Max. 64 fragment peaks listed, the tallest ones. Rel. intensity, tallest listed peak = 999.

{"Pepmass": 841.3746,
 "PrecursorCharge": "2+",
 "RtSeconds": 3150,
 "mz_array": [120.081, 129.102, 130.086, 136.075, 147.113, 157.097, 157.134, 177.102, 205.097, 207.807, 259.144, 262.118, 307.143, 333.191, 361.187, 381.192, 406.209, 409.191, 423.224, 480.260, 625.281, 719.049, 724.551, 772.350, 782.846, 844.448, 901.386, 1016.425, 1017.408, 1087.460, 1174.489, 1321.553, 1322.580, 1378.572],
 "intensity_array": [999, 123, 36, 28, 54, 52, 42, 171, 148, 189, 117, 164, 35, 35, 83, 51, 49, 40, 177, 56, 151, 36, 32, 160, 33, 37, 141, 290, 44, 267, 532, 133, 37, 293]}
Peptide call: VGFGFSADEFSDFEK
Estimated confidence: 99%
Lower-ranked matches: n/a
Calculated mass: 1680.7308 Da | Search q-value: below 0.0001 | Protein's organism: Amycolatopsis mediterranei
What each peak is: Imm-F (120.081); a2 (129.102); y1-NH3 (130.086); y1 (147.113); b2 (157.097); int(GF-CO) (177.102); int(GF) (205.097); int(GFG) (262.118); a4 (333.191); b4 (361.187); y3 (423.224); y5 (625.281); y6 (772.350); y7 (901.386); y8 (1016.425); y9 (1087.460); y10 (1174.489); y11 (1321.553); y12 (1378.572)

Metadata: The sample under study is from Amycolatopsis mediterranei S699. Sample details: material: cells. Proteins were proteolysed with trypsin. Acquisition was done on Q Exactive.